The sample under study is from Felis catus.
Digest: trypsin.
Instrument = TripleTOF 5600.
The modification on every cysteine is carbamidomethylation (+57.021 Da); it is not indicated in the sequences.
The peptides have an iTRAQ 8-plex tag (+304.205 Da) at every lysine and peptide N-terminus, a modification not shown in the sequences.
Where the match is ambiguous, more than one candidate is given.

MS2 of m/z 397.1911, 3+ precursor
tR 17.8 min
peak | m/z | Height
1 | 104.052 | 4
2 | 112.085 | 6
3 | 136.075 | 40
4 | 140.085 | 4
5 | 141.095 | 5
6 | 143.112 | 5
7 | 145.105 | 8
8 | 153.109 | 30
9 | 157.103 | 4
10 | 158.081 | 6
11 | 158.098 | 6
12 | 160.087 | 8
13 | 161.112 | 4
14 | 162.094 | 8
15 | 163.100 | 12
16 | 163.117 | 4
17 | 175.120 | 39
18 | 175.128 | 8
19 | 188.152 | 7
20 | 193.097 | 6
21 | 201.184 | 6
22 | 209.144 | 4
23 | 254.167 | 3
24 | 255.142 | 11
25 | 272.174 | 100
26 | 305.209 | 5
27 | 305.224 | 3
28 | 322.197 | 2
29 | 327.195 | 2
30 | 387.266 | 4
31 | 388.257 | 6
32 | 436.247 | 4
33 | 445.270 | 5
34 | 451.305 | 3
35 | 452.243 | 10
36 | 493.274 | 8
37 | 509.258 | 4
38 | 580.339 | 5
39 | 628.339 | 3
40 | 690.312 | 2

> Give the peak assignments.
175.120: y1
272.174: y2
436.247: b1
493.274: b2
255.142: y2-NH3
628.339: a3
104.052: immonium M
136.075: immonium Y

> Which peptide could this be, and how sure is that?
MGYM[+15.9949]DPR (prob. 0.85)